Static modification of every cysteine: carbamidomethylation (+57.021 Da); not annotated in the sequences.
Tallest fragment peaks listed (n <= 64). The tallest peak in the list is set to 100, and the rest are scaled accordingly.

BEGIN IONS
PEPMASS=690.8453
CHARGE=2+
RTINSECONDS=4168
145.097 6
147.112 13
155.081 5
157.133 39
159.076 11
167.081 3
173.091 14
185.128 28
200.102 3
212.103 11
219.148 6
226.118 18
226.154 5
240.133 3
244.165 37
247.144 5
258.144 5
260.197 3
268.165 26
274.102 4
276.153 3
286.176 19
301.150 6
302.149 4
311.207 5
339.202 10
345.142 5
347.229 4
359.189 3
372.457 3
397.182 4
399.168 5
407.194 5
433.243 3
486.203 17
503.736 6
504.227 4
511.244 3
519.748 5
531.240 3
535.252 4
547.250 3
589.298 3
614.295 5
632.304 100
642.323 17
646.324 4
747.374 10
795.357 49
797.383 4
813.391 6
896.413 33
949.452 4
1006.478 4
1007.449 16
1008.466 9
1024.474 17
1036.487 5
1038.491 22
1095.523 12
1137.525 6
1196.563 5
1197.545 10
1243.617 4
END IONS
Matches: {"ALTAQTYPGAMEK": "99%"}
Mods: none
Chemical formula: C60H97N15O20S
Share of listed intensity explained: 58%
Protein match: Uncharacterized protein (Bd2792, Q6MJI5)
Protein positions: 36-48
Species: Bdellovibrio bacteriovorus
Residues the ladder does not order: A1-L2, T6-Y7, G9-A10
Labelled peaks: 145.097 = int. TA-CO, 147.112 = y1, 155.081 = int. PG, 157.133 = a2, 173.091 = int. TA, 185.128 = b2, 200.102 = int. AQ, 226.118 = int. PGA, 258.144 = y2-H2O, 268.165 = b3-H2O, 276.153 = y2, 286.176 = b3, 301.150 = int. TAQ, 339.202 = b4-H2O, 407.194 = y3, 486.203 = int. PGAME, 503.736 = y9-H2O 2+, 504.227 = y9-NH3 2+, 535.252 = y5, 614.295 = y6-H2O, 632.304 = y6, 646.324 = y12-H2O 2+, 896.413 = y8, 1007.449 = y9-NH3, 1024.474 = y9, 1196.563 = y11

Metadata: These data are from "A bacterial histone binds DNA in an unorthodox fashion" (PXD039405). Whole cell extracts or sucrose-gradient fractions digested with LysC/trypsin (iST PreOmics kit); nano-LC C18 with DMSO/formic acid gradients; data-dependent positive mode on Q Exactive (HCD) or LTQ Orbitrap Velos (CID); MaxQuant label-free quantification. Recorded for this sample: organism: Bdellovibrio bacteriovorus; material: cells; extract: whole cell extract; method: Q Exactive, HCD, 120 min gradient. Peptides were produced with trypsin as the protease. Dissociation method: HCD.